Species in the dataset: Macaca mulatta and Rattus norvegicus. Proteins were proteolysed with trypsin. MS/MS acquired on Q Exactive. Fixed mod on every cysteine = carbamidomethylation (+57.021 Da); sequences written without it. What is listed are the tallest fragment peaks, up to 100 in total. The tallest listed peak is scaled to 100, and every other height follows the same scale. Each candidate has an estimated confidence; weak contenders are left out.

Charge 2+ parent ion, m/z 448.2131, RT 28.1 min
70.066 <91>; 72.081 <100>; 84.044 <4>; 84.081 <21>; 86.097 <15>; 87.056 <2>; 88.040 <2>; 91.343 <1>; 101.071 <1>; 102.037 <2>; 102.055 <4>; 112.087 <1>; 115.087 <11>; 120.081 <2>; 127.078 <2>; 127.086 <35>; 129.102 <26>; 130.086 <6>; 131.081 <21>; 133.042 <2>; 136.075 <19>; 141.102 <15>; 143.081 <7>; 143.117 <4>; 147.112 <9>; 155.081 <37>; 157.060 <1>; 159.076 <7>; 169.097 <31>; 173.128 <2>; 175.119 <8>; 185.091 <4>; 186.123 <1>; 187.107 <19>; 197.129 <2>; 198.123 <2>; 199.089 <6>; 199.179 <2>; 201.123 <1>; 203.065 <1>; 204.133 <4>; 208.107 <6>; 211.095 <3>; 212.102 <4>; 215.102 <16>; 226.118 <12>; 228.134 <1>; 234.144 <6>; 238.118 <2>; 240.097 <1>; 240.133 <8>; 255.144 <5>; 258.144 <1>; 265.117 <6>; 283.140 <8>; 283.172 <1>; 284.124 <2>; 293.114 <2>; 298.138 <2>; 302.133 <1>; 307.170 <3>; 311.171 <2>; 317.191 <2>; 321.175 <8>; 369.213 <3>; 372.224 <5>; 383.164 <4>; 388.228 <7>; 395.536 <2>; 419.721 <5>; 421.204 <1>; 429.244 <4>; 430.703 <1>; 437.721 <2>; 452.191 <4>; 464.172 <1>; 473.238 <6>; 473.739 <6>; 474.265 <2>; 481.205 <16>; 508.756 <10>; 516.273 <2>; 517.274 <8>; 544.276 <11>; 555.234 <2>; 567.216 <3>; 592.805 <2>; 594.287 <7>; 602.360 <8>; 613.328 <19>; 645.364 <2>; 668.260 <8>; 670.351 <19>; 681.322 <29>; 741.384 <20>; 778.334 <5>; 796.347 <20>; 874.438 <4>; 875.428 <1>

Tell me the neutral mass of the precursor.
894.412 Da [(m/z − 1.00728) × 2].

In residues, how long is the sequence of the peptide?
Residue count: 8.

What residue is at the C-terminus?
Lysine, i.e. K.

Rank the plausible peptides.
- VDSLCSSK [0.99]

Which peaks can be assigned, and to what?
147.112 is y1 | 234.144 is y2 | 321.175 is y3 | 481.205 is y4 | 594.287 is y5 | 681.322 is y6 | 796.347 is y7 | 215.102 is b2 | 302.133 is b3 | 129.102 is y1-H2O | 130.086 is y1-NH3 | 778.334 is y7-H2O | 284.124 is b3-H2O | 187.107 is a2 | 72.081 is imm V | 84.081 is imm K-NH3 | 86.097 is imm L/I | 88.040 is imm D | 133.042 is imm C(cam)
Another precursor seems to contribute: GPAGPSGPAGK, charge 2, m/z 448.24; its peaks: 155.081 is b2 | 204.133 is y2 | 226.118 is b3 | 283.140 is b4 | 372.224 is y4 | 429.244 is y5 | 516.273 is y6 | 613.328 is y7 | 670.351 is y8 | 741.384 is y9